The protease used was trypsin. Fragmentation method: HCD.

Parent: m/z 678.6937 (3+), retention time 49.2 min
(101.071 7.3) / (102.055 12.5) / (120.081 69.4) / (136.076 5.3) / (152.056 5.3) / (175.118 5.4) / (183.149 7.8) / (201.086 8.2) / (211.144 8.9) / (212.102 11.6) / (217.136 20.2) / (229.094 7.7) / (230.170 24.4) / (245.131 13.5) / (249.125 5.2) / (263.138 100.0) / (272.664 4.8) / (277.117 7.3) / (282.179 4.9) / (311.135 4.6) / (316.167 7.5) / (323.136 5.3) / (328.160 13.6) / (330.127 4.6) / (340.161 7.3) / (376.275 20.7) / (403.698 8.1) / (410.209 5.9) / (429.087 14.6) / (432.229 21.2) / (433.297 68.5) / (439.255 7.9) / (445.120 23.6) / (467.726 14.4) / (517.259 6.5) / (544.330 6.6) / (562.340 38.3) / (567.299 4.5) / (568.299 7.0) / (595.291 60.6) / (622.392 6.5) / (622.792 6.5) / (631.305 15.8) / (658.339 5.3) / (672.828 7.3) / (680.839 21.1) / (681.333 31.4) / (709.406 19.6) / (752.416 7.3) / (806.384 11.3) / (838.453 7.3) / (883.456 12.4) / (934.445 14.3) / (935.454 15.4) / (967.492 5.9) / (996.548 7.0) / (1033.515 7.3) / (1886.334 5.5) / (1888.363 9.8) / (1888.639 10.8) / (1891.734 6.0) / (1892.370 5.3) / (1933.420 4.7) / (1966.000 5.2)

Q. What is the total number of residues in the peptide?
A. Residue count: 16.

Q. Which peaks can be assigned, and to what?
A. 376.275: y1 +K[+229.1629] | 433.297: y2 +G | 562.340: y3 +E | 709.406: y4 +F | 838.453: y5 +E | 967.492: y6 +E | 245.131: b2 +MI | 316.167: b3 +A | 883.456: b8 | 996.548: b9 +I | 544.330: y3-H2O | 272.664: y3-H2O^2 | 567.299: y8-H2O^2 | 217.136: a2 | 282.179: internal IAP | 330.127: internal AEE | 439.255: internal PILD | 568.299: internal PILDE | 102.055: immonium E | 120.081: immonium F | 230.170: intact tag

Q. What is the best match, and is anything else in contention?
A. MIAPILDEIAEEFEGK[+229.1629] (90%)

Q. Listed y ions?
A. y1, y2, y3, y4, y5 and y6.

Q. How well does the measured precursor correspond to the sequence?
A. Calc. m/z 678.6937, error -0.1 ppm.

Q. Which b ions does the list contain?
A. b2, b3, b8 and b9.

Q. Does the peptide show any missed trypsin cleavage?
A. No site was missed.